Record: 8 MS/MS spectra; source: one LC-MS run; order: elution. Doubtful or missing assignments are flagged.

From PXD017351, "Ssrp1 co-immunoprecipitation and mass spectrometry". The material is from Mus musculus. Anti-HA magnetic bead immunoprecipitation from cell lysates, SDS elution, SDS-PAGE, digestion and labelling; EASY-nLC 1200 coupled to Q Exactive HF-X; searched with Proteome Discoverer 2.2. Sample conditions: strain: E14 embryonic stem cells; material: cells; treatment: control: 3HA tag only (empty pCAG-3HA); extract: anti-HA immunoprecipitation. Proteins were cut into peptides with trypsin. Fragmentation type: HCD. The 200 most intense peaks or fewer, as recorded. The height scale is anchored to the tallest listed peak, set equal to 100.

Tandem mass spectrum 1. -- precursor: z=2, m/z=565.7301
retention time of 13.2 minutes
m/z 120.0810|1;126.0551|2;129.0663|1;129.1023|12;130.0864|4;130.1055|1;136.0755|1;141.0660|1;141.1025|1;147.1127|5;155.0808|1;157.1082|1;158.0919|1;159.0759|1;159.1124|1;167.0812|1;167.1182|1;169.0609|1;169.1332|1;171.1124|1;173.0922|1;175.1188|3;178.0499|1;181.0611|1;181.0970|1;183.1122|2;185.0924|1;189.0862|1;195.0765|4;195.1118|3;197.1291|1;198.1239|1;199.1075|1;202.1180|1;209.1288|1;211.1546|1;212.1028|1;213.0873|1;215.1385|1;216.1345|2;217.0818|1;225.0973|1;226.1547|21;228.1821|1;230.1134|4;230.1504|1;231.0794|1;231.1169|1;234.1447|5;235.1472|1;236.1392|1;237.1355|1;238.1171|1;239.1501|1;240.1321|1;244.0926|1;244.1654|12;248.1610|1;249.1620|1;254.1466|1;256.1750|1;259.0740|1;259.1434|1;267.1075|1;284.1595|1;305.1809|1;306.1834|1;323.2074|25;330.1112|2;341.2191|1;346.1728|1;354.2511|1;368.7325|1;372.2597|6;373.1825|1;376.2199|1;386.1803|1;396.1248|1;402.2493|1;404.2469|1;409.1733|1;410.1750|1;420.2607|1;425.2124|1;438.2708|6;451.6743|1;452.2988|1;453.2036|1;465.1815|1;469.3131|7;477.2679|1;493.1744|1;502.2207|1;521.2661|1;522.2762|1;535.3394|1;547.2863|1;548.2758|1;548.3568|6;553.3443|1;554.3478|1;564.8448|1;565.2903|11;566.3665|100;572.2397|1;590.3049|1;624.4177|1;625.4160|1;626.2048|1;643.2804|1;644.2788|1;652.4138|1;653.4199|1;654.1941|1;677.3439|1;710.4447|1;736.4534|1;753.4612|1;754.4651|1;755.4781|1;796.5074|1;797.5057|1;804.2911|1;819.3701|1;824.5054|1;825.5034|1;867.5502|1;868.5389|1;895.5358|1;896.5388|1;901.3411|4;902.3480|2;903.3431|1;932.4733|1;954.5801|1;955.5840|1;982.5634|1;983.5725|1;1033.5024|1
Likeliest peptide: TQPC[+58.0055]AYC[+58.0055]TK - strong
Matched peaks: y1-H2O 129.1023; y1-NH3 130.0864; y1-H2O M+1 130.1055; Y immonium 136.0755; y1 147.1127; a2 202.1180; b2-H2O 212.1028; b2-NH3 213.0873; b2 230.1134; y2-H2O 230.1504; b2 M+1 231.1169; y2 248.1610; y3 409.1733; y3 M+1 410.1750; y4 572.2397; y5 643.2804; y5 M+1 644.2788; y6 804.2911; y7 901.3411; y7 M+1 902.3480

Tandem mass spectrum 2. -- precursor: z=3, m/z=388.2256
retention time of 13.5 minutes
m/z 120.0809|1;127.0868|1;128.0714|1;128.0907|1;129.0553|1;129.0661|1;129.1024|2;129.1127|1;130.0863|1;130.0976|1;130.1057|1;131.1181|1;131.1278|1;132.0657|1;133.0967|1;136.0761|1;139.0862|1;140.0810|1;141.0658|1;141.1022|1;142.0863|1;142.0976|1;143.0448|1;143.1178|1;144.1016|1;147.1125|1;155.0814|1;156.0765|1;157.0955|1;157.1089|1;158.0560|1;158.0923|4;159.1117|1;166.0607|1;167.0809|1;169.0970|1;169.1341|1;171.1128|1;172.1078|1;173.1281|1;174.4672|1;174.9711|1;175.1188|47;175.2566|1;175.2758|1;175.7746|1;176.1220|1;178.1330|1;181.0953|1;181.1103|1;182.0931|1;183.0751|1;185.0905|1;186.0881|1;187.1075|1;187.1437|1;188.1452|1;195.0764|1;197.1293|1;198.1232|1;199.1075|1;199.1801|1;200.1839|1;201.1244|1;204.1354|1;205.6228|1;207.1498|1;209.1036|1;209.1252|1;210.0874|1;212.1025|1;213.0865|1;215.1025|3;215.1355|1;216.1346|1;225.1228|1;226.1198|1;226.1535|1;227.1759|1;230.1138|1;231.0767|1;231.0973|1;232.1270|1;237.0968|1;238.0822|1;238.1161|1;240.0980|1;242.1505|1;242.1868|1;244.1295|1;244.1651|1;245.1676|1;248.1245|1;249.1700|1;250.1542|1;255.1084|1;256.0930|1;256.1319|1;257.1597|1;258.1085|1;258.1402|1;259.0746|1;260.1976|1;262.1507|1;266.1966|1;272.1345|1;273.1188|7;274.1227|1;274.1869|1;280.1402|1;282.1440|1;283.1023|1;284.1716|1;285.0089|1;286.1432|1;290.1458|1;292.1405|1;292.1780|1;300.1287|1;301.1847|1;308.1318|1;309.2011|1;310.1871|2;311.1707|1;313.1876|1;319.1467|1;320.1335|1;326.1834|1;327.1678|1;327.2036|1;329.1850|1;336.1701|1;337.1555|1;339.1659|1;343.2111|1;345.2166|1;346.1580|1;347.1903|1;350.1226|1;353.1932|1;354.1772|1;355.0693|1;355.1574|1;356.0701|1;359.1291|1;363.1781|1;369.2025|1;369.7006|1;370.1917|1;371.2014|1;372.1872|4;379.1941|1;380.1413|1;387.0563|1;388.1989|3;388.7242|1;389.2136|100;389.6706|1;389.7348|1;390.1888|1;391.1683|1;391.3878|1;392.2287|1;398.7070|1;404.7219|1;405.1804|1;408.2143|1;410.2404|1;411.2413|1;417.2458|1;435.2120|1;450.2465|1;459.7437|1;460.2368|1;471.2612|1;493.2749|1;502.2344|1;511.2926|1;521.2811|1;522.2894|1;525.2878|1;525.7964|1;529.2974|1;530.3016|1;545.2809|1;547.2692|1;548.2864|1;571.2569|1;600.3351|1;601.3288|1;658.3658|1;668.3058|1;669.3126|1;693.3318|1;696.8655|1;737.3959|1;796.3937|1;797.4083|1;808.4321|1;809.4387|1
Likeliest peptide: LLQAHAPSTPK - weak
Matched peaks: y1-H2O 129.1024; y1-NH3 130.0863; y1 147.1125; a2 199.1801; a2 M+1 200.1839; y2-H2O 226.1535; b2 227.1759; y2 244.1651; y2 M+1 245.1676; y3-H2O 327.2036; y3 345.2166; y7^2+ 369.2025; y7^2+ M+1 369.7006; y8^2+ 404.7219; y9-H2O^2+ 459.7437; y9-NH3^2+ 460.2368; y5-H2O 511.2926; y10^2+ 525.2878; y5 529.2974; y5 M+1 530.3016; y6 600.3351; y7 737.3959; y8 808.4321; y8 M+1 809.4387

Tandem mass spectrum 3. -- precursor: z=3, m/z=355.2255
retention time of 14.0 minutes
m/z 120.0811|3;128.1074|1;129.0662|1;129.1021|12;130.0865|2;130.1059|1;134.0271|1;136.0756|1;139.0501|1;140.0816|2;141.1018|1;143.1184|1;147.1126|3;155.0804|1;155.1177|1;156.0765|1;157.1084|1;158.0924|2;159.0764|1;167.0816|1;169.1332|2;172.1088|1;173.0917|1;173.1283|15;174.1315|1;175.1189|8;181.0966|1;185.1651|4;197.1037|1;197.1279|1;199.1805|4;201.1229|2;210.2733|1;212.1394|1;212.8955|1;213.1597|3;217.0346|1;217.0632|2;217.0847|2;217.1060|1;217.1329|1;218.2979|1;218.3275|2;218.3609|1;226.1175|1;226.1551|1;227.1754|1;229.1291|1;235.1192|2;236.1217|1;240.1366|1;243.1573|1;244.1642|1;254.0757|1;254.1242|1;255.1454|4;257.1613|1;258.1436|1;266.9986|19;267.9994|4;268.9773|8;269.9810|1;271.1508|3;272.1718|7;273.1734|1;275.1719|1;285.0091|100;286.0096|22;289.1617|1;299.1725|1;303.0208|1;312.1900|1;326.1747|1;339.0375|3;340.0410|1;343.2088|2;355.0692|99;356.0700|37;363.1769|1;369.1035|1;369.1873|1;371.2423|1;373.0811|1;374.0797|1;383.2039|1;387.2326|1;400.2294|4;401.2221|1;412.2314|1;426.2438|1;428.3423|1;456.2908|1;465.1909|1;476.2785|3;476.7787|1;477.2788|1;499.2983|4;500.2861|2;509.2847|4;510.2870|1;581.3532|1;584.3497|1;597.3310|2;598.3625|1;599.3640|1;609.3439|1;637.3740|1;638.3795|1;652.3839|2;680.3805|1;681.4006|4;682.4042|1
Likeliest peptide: SLLLKPHQK - strong
Modified residues: none; Monoisotopic mass: 1062.6550 Da; Precursor mass error: -0.3 ppm
Matched peaks: y1-H2O 129.1021; y1-NH3 130.0865; y1-H2O M+1 130.1059; y1 147.1126; a2 173.1283; a2 M+1 174.1315; b2 201.1229; y4^2+ 255.1454; y2-H2O 257.1613; y2-NH3 258.1436; y2 275.1719; y3 412.2314; y4 509.2847; y4 M+1 510.2870; y5 637.3740

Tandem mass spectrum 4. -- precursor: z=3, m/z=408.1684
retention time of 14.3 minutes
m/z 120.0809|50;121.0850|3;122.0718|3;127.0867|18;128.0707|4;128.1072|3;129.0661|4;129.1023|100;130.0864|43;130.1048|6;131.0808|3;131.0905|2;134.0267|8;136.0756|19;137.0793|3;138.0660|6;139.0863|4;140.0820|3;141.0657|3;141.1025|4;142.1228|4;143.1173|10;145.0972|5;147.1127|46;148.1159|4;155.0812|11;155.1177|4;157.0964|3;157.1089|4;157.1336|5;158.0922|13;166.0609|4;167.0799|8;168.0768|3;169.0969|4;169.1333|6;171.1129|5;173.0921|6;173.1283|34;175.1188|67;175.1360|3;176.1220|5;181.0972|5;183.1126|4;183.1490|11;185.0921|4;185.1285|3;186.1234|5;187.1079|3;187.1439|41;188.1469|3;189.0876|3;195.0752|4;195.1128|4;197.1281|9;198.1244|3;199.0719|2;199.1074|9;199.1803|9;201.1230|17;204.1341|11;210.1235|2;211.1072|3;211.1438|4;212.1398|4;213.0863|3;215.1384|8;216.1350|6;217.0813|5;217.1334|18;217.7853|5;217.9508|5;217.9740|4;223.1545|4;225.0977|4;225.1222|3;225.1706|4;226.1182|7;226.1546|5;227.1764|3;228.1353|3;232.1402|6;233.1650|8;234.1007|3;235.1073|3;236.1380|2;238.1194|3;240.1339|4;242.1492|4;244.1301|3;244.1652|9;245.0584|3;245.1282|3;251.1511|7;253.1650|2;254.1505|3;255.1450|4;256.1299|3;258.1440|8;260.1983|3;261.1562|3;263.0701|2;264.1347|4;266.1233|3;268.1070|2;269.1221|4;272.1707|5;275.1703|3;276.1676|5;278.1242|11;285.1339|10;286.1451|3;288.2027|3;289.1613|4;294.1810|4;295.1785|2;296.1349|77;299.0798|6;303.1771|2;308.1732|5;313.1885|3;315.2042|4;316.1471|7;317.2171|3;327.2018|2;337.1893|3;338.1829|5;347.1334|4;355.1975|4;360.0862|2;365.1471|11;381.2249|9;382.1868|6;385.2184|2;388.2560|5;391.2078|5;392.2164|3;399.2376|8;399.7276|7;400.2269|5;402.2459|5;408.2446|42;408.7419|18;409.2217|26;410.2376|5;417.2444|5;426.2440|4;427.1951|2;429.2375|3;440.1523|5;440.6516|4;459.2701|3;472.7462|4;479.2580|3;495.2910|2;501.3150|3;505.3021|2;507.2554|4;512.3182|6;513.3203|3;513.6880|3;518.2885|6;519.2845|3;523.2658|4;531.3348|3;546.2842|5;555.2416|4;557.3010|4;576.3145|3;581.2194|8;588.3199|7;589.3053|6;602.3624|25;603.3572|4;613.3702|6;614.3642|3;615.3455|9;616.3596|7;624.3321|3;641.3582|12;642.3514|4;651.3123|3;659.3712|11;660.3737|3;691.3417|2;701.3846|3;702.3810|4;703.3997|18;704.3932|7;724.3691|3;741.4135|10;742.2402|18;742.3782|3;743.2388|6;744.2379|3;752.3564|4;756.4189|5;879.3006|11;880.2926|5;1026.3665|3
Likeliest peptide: VPFHC[+58.0055]SEC[+58.0055]GK - strong
Matched peaks: F immonium 120.0809; F immonium M+1 121.0850; y1-H2O 129.1023; y1-NH3 130.0864; y1-H2O M+1 130.1048; y1-NH3 M+1 131.0905; y1 147.1127; y1 M+1 148.1159; a2 169.1333; y2-H2O 186.1234; y2-NH3 187.1079; b2 197.1281; y2 204.1341; y3 365.1471; y7^2+ 440.1523; y7^2+ M+1 440.6516; y8^2+ 513.6880; y5 581.2194; y6 742.2402; y6 M+1 743.2388; y6 M+2 744.2379; y7 879.3006; y8 1026.3665

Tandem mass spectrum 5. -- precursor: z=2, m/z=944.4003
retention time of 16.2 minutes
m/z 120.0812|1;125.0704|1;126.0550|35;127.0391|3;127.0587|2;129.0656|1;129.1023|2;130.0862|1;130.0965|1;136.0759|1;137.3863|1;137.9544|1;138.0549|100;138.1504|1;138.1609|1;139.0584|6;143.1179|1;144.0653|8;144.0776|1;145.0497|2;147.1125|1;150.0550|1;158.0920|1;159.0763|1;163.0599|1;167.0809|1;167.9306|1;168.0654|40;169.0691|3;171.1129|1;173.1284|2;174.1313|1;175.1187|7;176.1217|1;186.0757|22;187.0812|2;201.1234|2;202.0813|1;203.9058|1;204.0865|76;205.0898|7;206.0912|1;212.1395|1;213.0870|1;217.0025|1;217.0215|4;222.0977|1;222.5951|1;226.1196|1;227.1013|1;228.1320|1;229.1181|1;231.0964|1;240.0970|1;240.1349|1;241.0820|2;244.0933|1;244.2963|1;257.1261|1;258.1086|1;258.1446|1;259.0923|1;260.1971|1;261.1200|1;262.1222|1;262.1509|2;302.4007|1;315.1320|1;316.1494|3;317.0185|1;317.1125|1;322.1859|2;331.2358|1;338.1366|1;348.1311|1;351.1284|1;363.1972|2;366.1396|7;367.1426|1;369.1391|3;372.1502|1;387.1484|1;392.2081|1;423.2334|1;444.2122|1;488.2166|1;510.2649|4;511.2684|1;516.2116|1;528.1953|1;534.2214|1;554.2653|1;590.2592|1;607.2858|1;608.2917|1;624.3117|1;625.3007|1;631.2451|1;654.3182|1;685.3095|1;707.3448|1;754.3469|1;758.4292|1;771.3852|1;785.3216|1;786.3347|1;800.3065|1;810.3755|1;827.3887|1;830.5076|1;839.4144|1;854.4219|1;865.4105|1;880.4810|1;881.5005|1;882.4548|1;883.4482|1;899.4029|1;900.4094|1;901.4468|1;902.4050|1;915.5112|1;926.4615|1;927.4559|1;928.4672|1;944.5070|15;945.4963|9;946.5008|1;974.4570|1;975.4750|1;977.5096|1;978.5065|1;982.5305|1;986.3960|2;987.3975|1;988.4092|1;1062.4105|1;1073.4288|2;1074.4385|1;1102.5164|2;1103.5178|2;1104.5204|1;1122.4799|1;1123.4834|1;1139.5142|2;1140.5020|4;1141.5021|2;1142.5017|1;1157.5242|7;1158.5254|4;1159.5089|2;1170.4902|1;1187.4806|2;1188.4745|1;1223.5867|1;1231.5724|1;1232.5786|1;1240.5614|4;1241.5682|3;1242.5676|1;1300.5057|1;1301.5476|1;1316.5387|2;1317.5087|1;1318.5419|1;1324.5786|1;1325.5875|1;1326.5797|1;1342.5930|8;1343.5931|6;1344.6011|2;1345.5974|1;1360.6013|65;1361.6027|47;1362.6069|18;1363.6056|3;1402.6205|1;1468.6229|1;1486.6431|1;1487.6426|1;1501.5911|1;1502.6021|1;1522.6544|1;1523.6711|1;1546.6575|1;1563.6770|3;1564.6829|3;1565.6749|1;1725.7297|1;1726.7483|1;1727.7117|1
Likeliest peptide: SLDAGQENSSNC[+58.0055]NFTSR - strong
Matched peaks: F immonium 120.0812; y1-NH3 158.0920; a2 173.1284; a2 M+1 174.1313; y1 175.1187; y1 M+1 176.1217; b2 201.1234; y2 262.1509; b3 316.1494; y3 363.1972; b5 444.2122; y4 510.2649; y4 M+1 511.2684; y5-NH3 607.2858; y5-NH3 M+1 608.2917; y5 624.3117; y6 785.3216; y8 986.3960; y8 M+1 987.3975; y8 M+2 988.4092; y9 1073.4288; y9 M+1 1074.4385; y10 1187.4806; y10 M+1 1188.4745; y13 1501.5911; y13 M+1 1502.6021

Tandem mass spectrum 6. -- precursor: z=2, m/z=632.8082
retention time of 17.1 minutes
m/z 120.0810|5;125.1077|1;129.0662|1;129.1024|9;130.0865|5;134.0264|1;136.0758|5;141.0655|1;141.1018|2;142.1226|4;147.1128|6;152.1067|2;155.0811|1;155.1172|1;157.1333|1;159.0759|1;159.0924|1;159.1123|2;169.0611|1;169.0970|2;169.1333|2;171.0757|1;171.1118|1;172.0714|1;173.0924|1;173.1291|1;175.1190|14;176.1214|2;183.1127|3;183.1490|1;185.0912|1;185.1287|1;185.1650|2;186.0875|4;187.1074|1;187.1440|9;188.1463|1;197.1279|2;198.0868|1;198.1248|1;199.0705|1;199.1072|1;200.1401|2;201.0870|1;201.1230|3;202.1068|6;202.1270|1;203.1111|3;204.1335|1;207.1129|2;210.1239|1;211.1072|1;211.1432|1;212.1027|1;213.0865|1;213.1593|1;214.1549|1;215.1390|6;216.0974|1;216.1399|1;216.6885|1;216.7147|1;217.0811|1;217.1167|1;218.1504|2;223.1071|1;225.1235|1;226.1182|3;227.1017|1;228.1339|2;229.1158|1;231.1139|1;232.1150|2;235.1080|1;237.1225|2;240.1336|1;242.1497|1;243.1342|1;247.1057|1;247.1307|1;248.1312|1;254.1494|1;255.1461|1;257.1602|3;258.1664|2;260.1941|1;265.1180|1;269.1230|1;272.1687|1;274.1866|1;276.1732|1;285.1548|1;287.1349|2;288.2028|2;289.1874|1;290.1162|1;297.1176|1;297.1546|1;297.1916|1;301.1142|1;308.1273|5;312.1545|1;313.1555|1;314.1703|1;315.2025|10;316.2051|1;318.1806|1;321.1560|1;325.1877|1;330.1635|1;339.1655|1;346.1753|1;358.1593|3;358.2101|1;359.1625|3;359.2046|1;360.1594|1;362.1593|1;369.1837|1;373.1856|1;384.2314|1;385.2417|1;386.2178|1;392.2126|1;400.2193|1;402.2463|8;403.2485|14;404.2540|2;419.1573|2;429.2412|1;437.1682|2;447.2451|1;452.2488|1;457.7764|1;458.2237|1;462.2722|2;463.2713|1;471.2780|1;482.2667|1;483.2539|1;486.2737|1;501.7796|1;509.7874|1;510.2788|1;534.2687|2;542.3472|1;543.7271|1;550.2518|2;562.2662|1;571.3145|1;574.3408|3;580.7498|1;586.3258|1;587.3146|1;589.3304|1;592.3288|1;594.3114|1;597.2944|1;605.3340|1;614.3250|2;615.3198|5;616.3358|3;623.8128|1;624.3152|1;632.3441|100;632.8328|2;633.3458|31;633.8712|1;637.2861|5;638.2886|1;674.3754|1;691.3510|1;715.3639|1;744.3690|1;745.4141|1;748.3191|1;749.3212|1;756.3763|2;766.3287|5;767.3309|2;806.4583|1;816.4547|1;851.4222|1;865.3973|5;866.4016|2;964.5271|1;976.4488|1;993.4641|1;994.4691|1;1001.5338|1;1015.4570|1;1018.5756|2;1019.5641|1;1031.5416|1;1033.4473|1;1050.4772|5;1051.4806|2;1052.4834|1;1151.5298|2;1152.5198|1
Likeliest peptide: LTGQVESLEC[+58.0055]K - strong
Matched peaks: y1-H2O 129.1024; y1-NH3 130.0865; y1 147.1128; a2 187.1440; a2 M+1 188.1463; b2-H2O 197.1279; b2 215.1390; b2 M+1 216.1399; b3-H2O 254.1494; internal TGQ-H2O 269.1230; internal GQV 285.1548; internal TGQ 287.1349; y2-H2O 290.1162; y2 308.1273; internal ESL-H2O 312.1545; internal ESL 330.1635; b4 400.2193; y3-H2O 419.1573; y3 437.1682; y4 550.2518; y5 637.2861; y5 M+1 638.2886; b7 715.3639; y6-H2O 748.3191; y6-H2O M+1 749.3212; y6 766.3287; y6 M+1 767.3309; y7 865.3973; y7 M+1 866.4016; y8 993.4641; y8 M+1 994.4691; y9-NH3 1033.4473; y9 1050.4772; y9 M+1 1051.4806; y9 M+2 1052.4834; y10 1151.5298

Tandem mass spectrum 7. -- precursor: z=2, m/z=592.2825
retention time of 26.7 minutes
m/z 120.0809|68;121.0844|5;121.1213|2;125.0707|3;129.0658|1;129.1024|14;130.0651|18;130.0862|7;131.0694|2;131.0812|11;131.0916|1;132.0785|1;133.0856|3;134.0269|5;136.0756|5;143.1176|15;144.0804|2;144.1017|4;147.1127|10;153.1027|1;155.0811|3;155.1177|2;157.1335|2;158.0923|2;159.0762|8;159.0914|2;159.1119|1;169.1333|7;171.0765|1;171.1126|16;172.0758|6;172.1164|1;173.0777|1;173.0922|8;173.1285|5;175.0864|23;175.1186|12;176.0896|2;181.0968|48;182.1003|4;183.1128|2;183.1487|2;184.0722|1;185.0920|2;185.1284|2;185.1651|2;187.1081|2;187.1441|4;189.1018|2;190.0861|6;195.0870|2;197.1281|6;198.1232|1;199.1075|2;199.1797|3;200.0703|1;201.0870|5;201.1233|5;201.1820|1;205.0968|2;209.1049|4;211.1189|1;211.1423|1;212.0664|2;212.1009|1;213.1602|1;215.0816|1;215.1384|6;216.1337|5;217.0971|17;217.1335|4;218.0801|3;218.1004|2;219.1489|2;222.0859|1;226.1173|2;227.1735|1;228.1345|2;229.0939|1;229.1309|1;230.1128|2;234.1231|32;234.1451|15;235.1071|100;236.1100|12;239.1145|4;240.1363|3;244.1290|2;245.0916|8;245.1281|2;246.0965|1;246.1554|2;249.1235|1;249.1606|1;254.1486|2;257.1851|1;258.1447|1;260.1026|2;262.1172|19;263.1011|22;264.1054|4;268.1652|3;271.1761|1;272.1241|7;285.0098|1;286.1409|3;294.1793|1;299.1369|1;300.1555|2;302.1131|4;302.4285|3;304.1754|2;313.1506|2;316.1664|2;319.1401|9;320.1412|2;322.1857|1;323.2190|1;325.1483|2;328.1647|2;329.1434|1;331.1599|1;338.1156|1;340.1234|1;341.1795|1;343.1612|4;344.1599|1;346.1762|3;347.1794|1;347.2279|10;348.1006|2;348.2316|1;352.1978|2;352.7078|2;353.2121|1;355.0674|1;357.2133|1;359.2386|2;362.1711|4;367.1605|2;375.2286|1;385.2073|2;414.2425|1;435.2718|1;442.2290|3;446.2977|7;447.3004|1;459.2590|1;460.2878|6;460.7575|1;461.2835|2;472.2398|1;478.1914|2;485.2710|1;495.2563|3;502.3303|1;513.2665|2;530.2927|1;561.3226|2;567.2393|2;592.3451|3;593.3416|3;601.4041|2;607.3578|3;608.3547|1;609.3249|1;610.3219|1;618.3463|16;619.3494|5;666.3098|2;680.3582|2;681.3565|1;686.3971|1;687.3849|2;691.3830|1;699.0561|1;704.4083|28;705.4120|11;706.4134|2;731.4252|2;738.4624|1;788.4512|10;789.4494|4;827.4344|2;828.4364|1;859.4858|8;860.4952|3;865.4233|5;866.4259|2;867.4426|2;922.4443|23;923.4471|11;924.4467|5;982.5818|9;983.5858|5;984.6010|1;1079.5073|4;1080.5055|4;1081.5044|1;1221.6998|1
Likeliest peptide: NFGC[+58.0055]PFTLAR - strong
Matched peaks: F immonium 120.0809; F immonium M+1 121.0844; y1-NH3 158.0923; y1 175.1186; y2-NH3 229.1309; a2 234.1231; b2-NH3 245.0916; b2-NH3 M+1 246.0965; y2 246.1554; b2 262.1172; b3-NH3 302.1131; b3 319.1401; b3 M+1 320.1412; internal PFT-H2O 328.1647; internal PFT 346.1762; internal PFT M+1 347.1794; y6^2+ 352.7078; y6^2+ M+1 353.2121; y3 359.2386; internal PFTL 459.2590; y4 460.2878; internal PFTLA 530.2927; y5 607.3578; y6-H2O 686.3971; y6-NH3 687.3849; y6 704.4083; y6 M+1 705.4120; y6 M+2 706.4134; y7 865.4233; y7 M+1 866.4259; y8 922.4443; y8 M+1 923.4471; y8 M+2 924.4467

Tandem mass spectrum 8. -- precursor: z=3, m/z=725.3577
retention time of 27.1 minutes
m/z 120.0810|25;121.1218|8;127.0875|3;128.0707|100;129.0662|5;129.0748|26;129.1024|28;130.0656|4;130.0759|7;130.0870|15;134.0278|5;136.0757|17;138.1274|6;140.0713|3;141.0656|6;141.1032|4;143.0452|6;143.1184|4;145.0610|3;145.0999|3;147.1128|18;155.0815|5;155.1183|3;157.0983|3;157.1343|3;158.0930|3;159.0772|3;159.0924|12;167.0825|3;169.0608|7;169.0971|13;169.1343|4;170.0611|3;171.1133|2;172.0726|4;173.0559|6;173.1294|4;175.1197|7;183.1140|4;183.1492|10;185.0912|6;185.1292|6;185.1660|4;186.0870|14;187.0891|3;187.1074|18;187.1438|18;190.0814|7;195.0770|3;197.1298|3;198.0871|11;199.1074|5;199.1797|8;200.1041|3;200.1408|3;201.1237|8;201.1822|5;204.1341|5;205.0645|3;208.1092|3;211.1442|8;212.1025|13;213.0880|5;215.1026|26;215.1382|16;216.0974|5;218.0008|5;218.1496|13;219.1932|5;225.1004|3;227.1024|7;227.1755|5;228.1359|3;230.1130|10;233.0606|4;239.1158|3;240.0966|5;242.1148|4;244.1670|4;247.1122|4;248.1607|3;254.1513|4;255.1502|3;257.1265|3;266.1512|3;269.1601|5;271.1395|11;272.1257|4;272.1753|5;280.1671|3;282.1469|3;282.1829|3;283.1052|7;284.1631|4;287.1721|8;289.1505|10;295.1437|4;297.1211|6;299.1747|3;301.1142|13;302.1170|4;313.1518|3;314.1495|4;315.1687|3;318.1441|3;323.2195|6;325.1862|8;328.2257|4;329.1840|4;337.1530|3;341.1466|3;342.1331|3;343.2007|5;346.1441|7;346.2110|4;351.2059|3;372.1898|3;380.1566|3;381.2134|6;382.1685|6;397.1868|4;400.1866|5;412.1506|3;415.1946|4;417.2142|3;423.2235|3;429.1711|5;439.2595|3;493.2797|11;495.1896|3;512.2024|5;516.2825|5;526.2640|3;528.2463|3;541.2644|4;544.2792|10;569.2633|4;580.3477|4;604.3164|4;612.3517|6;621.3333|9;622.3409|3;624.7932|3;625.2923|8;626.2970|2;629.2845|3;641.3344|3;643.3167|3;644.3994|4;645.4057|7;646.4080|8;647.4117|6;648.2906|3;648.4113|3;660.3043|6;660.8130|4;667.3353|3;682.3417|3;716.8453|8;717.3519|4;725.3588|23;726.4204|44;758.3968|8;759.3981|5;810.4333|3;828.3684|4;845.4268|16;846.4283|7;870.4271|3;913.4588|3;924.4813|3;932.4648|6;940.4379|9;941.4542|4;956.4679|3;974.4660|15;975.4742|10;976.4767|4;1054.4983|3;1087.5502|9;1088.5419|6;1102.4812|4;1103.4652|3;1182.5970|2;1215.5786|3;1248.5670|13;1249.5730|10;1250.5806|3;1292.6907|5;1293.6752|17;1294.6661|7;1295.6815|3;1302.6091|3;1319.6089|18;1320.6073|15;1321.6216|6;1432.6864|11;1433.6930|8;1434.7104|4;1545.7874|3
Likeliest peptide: VDGQQTIIAC[+58.0055]IESHQFQAK - strong
Matched peaks: F immonium 120.0810; y1-H2O 129.1024; y1-NH3 130.0870; y1 147.1128; a2 187.1074; y2-H2O 200.1408; y2-NH3 201.1237; b2 215.1026; y2 218.1496; b3 272.1257; internal DGQ 301.1142; internal DGQ M+1 302.1170; internal TII 328.2257; y3-NH3 329.1840; internal IAC[+58.0055] 346.1441; y3 346.2110; a4 372.1898; b4-H2O 382.1685; b4 400.1866; internal GQQT 415.1946; internal DGQQ 429.1711; y4 493.2797; b5 528.2463; y9^2+ 544.2792; y5-NH3 604.3164; y5 621.3333; y5 M+1 622.3409; y10^2+ 624.7932; b6 629.2845; y11^2+ 660.3043; y12^2+ 716.8453; y12^2+ M+1 717.3519; prec^3+ 725.3588; y6 758.3968; y6 M+1 759.3981; y7 845.4268; y7 M+1 846.4283; y8-H2O 956.4679; y8 974.4660; y8 M+1 975.4742; y8 M+2 976.4767; y9 1087.5502; b11-H2O 1182.5970; y10 1248.5670; y10 M+1 1249.5730; y10 M+2 1250.5806; y11 1319.6089; y11 M+1 1320.6073; y11 M+2 1321.6216; y12 1432.6864; y12 M+1 1433.6930; y13 1545.7874